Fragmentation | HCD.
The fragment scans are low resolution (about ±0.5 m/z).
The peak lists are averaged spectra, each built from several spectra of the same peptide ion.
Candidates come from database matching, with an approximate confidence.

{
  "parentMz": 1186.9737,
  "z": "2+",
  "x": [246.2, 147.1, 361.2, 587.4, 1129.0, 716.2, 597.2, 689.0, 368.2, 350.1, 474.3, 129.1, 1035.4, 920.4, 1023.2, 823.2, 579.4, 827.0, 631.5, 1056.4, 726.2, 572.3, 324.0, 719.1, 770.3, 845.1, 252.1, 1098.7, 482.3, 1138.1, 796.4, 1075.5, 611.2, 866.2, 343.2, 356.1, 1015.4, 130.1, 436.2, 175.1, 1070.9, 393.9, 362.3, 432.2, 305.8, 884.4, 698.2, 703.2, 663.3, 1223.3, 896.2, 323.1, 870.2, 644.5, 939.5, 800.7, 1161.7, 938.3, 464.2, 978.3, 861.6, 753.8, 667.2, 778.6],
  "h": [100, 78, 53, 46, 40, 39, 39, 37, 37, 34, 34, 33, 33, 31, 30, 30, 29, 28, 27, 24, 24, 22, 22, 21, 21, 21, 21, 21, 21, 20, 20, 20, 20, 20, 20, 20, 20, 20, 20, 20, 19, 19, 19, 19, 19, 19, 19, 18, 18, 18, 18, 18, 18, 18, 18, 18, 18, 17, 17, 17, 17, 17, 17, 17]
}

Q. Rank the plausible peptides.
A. ETHNDEDDGTGS(+79.97)DGFELIDVK (very likely) / ETHNDEDDGT(+79.97)GSDGFELIDVK (long shot)

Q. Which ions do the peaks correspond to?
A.
129.1 → y1-H2O
147.1 → y1
246.2 → y2
350.1 → b3-H2O
361.2 → y3
368.2 → b3
464.2 → b4-H2O
474.3 → y4
482.3 → b4
587.4 → y5
597.2 → b5
698.2 → a6
716.2 → y6
726.2 → b6
823.2 → b7-H2O
920.4 → y8
938.3 → b8-H2O
1015.4 → b19-H3PO4++
1023.2 → y19-H3PO4++
1035.4 → y9
1138.1 → parent-H3PO4++

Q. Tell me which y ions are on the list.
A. y1, y2, y3, y4, y5, y6, y8 and y9.

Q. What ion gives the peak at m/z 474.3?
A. It is y4 at m/z 474.3: the last 4 residues (IDVK), charge 1+.

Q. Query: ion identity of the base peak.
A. The m/z 246.2 peak is y2, meaning the last 2 residues (VK), charge 1+.